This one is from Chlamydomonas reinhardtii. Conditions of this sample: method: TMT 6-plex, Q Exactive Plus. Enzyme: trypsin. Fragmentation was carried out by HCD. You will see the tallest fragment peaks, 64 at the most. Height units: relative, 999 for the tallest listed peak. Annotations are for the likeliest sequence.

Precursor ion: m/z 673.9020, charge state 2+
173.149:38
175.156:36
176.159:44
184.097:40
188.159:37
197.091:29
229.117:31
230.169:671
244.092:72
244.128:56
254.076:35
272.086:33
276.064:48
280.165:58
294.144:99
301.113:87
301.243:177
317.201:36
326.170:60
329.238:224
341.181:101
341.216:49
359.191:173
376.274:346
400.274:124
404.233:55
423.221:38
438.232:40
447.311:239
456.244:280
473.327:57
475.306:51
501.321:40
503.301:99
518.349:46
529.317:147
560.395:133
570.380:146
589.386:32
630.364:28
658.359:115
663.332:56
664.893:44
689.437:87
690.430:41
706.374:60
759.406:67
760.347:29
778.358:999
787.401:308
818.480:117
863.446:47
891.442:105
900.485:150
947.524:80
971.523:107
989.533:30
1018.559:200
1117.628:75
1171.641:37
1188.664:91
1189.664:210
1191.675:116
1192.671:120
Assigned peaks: intact tag at 230.169, a1 at 301.243, b1 at 329.238, y1 at 376.274, b2 at 400.274, y2 at 447.311, a3 at 501.321, b3 at 529.317, y3 at 560.395, a4 at 630.364, b4 at 658.359, precursor-H2O++ at 664.893, y4 at 689.437, a5 at 759.406, b5 at 787.401, y5 at 818.480, b6 at 900.485, y6 at 947.524, b7 at 971.523, y7 at 1018.559
Candidate sequences:
- (tmt)-VAEEEIAK(tmt) | near certain, 99%
Elemental formula: C54[13C]8H105N11[15N]2O19 | Calculated mass: 1345.7859 Da | Matched intensity: 46% | Backbone bonds with an ion: 7 of 7 | Protein match: UBX domain-containing protein (CHLRE_06g293900v5, A0A2K3DQG3) | Location: 114-121 | Organism: Chlamydomonas reinhardtii | Neutral mass: 1345.789 Da